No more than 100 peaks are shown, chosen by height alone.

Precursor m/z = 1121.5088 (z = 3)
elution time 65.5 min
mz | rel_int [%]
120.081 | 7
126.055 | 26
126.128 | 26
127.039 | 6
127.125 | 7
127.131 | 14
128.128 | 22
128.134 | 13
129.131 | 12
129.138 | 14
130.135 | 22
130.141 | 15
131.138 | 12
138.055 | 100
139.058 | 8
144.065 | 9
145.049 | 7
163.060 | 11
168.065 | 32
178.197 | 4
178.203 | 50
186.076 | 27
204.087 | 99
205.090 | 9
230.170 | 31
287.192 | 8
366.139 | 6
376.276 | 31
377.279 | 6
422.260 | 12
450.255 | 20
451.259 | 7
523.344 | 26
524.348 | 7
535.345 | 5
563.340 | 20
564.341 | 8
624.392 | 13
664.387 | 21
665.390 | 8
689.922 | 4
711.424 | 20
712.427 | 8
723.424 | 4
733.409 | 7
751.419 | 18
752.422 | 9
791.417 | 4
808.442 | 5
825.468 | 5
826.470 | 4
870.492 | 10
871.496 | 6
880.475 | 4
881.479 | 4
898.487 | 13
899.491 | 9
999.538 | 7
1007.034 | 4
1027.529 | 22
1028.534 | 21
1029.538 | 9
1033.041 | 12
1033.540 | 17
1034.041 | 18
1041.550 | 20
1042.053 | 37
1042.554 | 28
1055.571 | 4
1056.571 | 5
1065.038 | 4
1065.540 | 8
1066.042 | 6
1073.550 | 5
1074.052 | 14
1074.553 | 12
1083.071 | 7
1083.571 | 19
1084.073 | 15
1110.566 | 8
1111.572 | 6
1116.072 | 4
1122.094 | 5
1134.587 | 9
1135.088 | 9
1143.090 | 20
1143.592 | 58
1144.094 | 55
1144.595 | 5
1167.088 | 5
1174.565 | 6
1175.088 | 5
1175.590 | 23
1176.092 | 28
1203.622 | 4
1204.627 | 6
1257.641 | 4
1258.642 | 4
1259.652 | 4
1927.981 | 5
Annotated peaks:
376.276 y1
523.344 y2
624.392 y3
711.424 y4
825.468 y5
287.192 b1
450.255 b2
563.340 b3
664.387 b4
751.419 b5
898.487 b6
1027.529 b7
1174.565 b8
808.442 y5-NH3
1055.571 y7-CH4SO
733.409 b5-H2O
880.475 b6-H2O
1110.566 b8-CH4SO
1257.641 b9-CH4SO
422.260 a2
535.345 a3
723.424 a5
870.492 a6
999.538 a7
138.055 ox HexNAc fragment
144.065 ox HexNAc fragment
168.065 ox HexNAc-2H2O
186.076 ox HexNAc-H2O
204.087 ox HexNAc
366.139 ox HexHexNAc
1073.550 Y0^2
1175.088 Y1^2
120.081 immonium F
230.170 whole tag
126.128 reporter
127.125 reporter
127.131 reporter
128.128 reporter
128.134 reporter
129.131 reporter
129.138 reporter
130.135 reporter
130.141 reporter
131.138 reporter
139.058 ox HexNAc fragment 13C
205.090 ox HexNAc 13C
377.279 y1 13C
451.259 b2 13C
524.348 y2 13C
564.341 b3 13C
665.390 b4 13C
712.427 y4 13C
752.422 b5 13C
826.470 y5 13C
871.496 a6 13C
881.479 b6-H2O 13C
899.491 b6 13C
1028.534 b7 13C
1029.538 b7 13C2
1111.572 b8-CH4SO 13C
1258.642 b9-CH4SO 13C
1259.652 b9-CH4SO 13C2
Best match: [TMT6plex]-GYLTSFEM[Oxidation]FN[Glycan:HexNAc2Hex5]STFK[TMT6plex]
How sure: 90%
Modified residues: a TMT 6/10/11-plex tag on the N-terminus, oxidation on M8, an N-glycan of composition HexNAc2Hex5 on N10 and a TMT 6/10/11-plex tag on K14 | Elemental formula: C140[13C]8H226N20[15N]2O63S | Mass error: -1.2 ppm | Bond coverage: 13 of 13 | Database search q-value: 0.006 | Source protein: Ectonucleoside triphosphate diphosphohydrolase 5 (Entpd5, Q9WUZ9) | Residues: 222-235 | Taxon: Mus musculus | Precursor neutral mass: 3361.505 Da | Residues the ladder does not order: none

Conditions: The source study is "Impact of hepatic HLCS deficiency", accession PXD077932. The sample comes from Mus musculus. Recorded for this sample: run type: fraction series; material: liver; genotype: Hlcs floxed; time: 24 h fasted; tmt mix: eGFP-injected control and iCre-injected Hlcs liver knockout; fraction: 10. The enzyme used for digestion was trypsin. MS2 spectra: HCD, acquired on Orbitrap Fusion Lumos.